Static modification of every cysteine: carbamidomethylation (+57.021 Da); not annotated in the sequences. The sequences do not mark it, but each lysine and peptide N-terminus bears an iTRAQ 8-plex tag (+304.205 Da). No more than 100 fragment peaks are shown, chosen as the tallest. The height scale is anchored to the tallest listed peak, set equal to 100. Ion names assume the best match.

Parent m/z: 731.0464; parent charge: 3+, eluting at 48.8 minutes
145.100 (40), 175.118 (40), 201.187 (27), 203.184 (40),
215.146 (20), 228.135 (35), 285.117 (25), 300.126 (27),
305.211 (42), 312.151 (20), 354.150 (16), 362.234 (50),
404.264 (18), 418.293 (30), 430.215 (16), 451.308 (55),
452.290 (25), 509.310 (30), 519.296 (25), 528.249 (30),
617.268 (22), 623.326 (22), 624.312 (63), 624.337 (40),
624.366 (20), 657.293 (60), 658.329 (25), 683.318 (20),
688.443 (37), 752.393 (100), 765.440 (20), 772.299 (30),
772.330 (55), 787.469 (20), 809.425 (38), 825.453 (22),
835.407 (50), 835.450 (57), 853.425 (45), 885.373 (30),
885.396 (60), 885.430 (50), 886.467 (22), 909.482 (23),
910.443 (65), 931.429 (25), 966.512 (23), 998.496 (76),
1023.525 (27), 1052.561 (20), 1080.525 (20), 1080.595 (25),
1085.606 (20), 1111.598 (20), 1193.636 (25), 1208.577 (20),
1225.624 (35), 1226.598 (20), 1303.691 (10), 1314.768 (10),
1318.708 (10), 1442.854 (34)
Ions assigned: y1 +R (175.118) | y4 +SHE (528.249) | y5 +E (657.293) | y6 +D (772.330) | y7 +L (885.396) | y8 +I (998.496) | y10 +NL (1225.624) | b1 +G (362.234) | b2 +F (509.310) | b3 +D (624.337) | b4 +Q (752.393) | b5 +T (853.425) | b6 +I (966.512) | b8 +NL (1193.636) | y10-NH3 (1208.577) | tag ion (305.211)
First choice: GFDQTINLILDESHER - 0.99
Molecular formula: C88[13C]7H151N26[15N]O32 | Theoretical neutral mass: 2190.1224 Da | Precursor mass error: -2.3 ppm | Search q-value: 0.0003 | Protein: U6 snRNA-associated Sm-like protein LSm8 (LSM8, A0ABI7W4E7) | Residues: 29-44 | Order taken from the database: N7-L8, S13-E15

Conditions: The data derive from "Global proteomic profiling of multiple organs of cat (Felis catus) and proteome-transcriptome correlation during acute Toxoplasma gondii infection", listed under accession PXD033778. The sample originates from Felis catus. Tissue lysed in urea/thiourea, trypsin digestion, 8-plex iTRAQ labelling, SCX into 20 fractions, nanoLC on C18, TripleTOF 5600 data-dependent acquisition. Conditions of this sample: time: 7 days post-infection. The digest was prepared with trypsin. The measurements were made on TripleTOF 5600.